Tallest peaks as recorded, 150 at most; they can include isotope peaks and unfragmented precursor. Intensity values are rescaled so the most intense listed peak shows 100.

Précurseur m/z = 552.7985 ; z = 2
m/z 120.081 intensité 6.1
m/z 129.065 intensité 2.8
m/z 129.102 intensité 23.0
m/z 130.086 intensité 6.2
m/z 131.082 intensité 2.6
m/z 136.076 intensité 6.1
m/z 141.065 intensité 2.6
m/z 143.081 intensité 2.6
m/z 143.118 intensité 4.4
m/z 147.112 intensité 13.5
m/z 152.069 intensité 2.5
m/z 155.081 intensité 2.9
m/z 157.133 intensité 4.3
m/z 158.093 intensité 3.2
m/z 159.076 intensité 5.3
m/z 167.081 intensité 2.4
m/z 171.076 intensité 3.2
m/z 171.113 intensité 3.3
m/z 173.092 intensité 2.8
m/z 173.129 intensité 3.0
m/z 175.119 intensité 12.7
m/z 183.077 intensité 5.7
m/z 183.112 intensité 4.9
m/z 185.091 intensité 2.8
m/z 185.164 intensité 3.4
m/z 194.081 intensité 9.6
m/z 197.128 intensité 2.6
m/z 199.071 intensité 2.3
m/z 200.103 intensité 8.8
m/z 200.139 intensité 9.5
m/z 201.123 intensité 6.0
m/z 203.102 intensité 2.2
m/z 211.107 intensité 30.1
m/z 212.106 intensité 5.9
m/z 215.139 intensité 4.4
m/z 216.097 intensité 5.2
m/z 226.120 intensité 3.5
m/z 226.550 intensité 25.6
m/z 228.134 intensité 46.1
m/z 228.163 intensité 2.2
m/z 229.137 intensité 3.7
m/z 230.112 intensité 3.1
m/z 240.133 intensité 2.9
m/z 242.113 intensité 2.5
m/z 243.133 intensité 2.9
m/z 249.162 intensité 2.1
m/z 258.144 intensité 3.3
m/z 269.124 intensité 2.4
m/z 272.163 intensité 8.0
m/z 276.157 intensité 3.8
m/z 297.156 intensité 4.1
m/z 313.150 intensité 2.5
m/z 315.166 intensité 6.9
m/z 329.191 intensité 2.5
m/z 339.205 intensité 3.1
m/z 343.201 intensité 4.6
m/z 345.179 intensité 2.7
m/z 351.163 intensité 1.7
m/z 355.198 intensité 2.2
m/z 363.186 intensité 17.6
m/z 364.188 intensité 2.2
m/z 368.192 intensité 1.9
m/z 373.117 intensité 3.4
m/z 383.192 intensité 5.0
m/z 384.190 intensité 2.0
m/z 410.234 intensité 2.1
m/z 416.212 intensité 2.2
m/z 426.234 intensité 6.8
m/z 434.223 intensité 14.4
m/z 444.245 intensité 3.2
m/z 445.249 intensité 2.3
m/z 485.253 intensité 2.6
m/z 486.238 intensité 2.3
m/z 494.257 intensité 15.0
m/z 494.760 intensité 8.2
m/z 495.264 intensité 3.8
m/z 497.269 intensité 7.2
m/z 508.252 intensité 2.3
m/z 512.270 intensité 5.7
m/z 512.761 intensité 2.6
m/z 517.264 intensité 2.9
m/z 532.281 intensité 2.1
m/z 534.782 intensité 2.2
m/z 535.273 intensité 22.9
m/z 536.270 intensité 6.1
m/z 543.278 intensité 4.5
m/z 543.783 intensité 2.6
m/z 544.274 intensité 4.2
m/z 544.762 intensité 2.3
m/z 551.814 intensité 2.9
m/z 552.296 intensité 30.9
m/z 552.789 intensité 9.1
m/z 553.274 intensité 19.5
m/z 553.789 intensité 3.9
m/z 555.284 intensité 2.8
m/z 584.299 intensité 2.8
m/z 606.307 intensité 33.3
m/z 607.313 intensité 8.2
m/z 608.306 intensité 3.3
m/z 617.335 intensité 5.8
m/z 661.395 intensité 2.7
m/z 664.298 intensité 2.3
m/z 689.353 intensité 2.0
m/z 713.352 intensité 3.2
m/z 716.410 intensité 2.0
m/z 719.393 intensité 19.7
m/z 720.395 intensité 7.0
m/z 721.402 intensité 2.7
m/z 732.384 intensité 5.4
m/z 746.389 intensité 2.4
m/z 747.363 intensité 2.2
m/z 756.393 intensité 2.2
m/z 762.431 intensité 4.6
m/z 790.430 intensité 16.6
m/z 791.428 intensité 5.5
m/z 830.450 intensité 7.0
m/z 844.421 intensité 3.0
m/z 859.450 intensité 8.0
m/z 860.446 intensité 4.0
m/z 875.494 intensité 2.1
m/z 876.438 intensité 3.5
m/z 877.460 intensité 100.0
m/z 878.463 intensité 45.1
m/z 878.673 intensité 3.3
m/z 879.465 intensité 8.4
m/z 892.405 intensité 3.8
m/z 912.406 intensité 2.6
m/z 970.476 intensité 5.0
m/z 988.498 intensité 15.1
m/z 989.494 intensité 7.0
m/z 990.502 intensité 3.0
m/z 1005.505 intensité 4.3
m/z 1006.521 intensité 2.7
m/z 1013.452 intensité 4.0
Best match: VQSALATASEK
Estimated confidence: 0.99
Mods: none
Chemical formula: C46H81N13O18
Calculated monoisotopic mass: 1103.5823 Da
Precursor error: +0.2 ppm
Intensity explained: 57%
Cleavages seen: 9 of 10
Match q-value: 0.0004
Neutral mass: 1103.582 Da
Labelled peaks: 147.112 = y1+, 276.157 = y2+, 363.186 = y3+, 434.223 = y4+, 535.273 = y5+, 606.307 = y6+, 719.393 = y7+, 790.430 = y8+, 877.460 = y9+, 228.134 = b2+, 315.166 = b3+, 129.102 = y1-H2O+, 130.086 = y1-NH3+, 258.144 = y2-H2O+, 345.179 = y3-H2O+, 416.212 = y4-H2O+, 517.264 = y5-H2O+, 859.450 = y9-H2O+, 988.498 = y10-NH3+, 494.257 = y10-H2O++, 211.107 = b2-NH3+, 297.156 = b3-H2O+, 368.192 = b4-H2O+, 200.139 = a2+, 131.082 = int. SA-CO, 141.065 = int. SA-H2O, 155.081 = int. AT-H2O, 159.076 = int. SA, 173.092 = int. AT, 216.097 = int. QS, 229.137 = b2+ M+1, 364.188 = y3+ M+1, 494.760 = y10-H2O++ M+1, 495.264 = y10-H2O++ M+2, 607.313 = y6+ M+1, 720.395 = y7+ M+1, 721.402 = y7+ M+2, 791.428 = y8+ M+1, 860.446 = y9-H2O+ M+1, 878.463 = y9+ M+1, 879.465 = y9+ M+2, 989.494 = y10-NH3+ M+1, 990.502 = y10-NH3+ M+2

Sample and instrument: Sample conditions: material: tomb wall material. enzyme=trypsin. The spectra were recorded on Orbitrap Exploris 480.